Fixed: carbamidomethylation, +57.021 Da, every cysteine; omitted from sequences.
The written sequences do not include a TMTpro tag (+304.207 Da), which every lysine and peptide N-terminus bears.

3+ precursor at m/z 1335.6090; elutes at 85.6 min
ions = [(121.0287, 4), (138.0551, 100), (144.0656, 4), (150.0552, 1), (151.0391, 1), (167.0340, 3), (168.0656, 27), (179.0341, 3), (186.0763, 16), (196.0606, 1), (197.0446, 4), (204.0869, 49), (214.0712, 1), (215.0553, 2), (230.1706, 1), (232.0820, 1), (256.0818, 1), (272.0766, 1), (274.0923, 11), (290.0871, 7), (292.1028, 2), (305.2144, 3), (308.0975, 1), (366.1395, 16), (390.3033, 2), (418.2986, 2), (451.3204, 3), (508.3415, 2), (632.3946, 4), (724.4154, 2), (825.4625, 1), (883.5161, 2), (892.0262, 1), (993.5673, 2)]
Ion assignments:
* 451.3204 = y1
* 508.3415 = y2
* 724.4154 = y4
* 825.4625 = y5
* 418.2986 = b1
* 632.3946 = b3
* 390.3033 = a1
* 138.0551 = HexNAc fragment
* 144.0656 = HexNAc fragment
* 168.0656 = HexNAc-2H2O
* 186.0763 = HexNAc-H2O
* 204.0869 = HexNAc
* 274.0923 = NeuAc-H2O
* 290.0871 = NeuGc-H2O
* 292.1028 = NeuAc
* 308.0975 = NeuGc
* 366.1395 = HexHexNAc
* 892.0262 = Y0²⁺
* 993.5673 = Y1²⁺
* 305.2144 = cleaved tag
Likeliest peptide: IVDVN[Glycan:HexNAc4Hex5NeuAc1NeuGc1]LTSEGK with an M+1 precursor (prob. 90%)
Modifications: an N-glycan of composition HexNAc4Hex5NeuAc1NeuGc1 on N5
Molecular formula: C150[13C]14H273N21[15N]4O87
Theoretical neutral mass: 4002.8058 Da
Share of listed intensity explained: 91%
Bonds covered: 6 of 10
Source protein: Transmembrane 9 superfamily member 3 (Tm9sf3, Q9ET30)
Protein positions: 168-178
Protein's organism: Mus musculus
Observed mass: 4003.805 Da (M+1 peak)
Order not shown by the fragments: V2-D3, V4-L6, S8-E9

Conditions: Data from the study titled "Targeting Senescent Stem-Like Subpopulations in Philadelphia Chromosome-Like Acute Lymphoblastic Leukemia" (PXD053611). This sample is of Mus musculus origin. Digestion enzyme: trypsin. Acquired on Q Exactive HF with HCD.